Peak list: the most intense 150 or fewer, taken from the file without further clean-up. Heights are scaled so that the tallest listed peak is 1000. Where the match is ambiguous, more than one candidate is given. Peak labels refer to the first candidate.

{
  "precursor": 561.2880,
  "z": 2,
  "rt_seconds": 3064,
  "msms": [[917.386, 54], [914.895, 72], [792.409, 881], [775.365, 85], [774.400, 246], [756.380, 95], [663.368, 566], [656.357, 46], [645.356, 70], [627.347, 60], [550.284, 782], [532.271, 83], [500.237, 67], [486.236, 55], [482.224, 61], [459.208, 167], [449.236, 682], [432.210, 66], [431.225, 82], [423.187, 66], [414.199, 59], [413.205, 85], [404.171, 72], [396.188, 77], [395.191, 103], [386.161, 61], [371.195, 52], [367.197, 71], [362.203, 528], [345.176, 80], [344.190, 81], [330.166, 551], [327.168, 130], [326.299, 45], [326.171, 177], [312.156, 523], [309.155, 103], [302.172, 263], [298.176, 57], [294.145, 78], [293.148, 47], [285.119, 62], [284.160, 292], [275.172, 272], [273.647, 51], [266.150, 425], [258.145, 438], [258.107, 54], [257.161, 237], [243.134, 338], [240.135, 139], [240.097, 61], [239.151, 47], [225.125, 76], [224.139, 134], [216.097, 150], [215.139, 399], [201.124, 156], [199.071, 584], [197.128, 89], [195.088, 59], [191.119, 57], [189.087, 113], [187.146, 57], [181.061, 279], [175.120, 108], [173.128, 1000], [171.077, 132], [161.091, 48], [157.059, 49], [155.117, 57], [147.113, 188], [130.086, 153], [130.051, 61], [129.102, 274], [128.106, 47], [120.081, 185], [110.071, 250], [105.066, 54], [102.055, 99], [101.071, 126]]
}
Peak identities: y1 +K (147.113); y2 +Q (275.172); y3 +S (362.203); y4 +S (449.236); y5 +T (550.284); y6 +L (663.368); y7 +E (792.409); b1 +[Acetyl]-S (130.051); b3 +SI (330.166); b4 +E (459.208); y1-18 (129.102); y1-17 (130.086); y2-18 (257.161); y2-17 (258.145); y3-18 (344.190); y3-17 (345.176); y4-18 (431.225); y4-17 (432.210); y5-18 (532.271); y6-18 (645.356); y7-18 (774.400); b2-18 (199.071); b3-18 (312.156); a1 (102.055); a2 (189.087); a3 (302.172); internal-SI-28 (173.128); internal-LT-28 (187.146); internal-LT-18 (197.128); internal-SI (201.124); internal-LT (215.139); internal-SQ (216.097); internal-IE-18 (225.125); internal-IE (243.134); Q immonium (101.071)
Peptide: [Acetyl]-SSIELTSSQK (very strong, 99%)
Mods: acetylation on the N-terminus
Mass error: +0.2 ppm
Share of listed intensity explained: 70%
Bonds covered: 8 of 9
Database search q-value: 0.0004
Observed mass: 1120.561 Da

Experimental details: The origin of the sample is Haloferax volcanii. Sample details: material: cytoplasmic extract, nickel affinity eluate; extract: His6-tag co-affinity isolation, tryptic digest. For digestion, trypsin was used. Fragment spectra were generated by HCD and measured on LTQ Orbitrap Velos.